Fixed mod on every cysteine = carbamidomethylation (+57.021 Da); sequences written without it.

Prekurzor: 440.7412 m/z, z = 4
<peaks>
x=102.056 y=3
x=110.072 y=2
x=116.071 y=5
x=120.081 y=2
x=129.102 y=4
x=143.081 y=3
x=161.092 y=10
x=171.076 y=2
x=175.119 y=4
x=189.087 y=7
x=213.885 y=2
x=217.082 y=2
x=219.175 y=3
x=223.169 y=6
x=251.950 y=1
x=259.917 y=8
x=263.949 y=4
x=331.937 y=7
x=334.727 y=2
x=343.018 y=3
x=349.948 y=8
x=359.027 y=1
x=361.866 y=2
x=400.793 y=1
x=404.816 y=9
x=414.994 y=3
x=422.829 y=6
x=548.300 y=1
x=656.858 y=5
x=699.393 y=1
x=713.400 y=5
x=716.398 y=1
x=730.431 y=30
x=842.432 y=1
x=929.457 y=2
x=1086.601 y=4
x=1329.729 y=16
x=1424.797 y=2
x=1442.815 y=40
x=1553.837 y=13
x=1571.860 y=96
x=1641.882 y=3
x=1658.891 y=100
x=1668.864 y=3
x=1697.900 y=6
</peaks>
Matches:
#1 TSELSRLQDSARLQR: 99%
Elemental formula: C71H126N26O26 | Theoretical neutral mass: 1758.9337 Da | Precursor error: +1.2 ppm | Share of listed intensity explained: 77% | Protein match: Secretin (Sct, Q08535) | Residues: 38-52 | Taxon: Mus musculus | Measured neutral mass: 1758.936 Da | Stretches of unproven order: S5-R6, L7-D9, S10-Q14
Peak annotations:
102.056	imm(E)
161.092	a2+
171.076	b2-H2O+
175.119	y1+
189.087	b2+
217.082	int SE
656.858	y11-NH3++
713.400	y6-NH3+
730.431	y6+
1086.601	y9+
1329.729	y11+
1424.797	y12-H2O+
1442.815	y12+
1553.837	y13-H2O+
1571.860	y13+
1658.891	y14+

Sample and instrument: Source species: Mus musculus. Which protease was used? None; the peptides were measured undigested. The spectra were recorded on Q Exactive.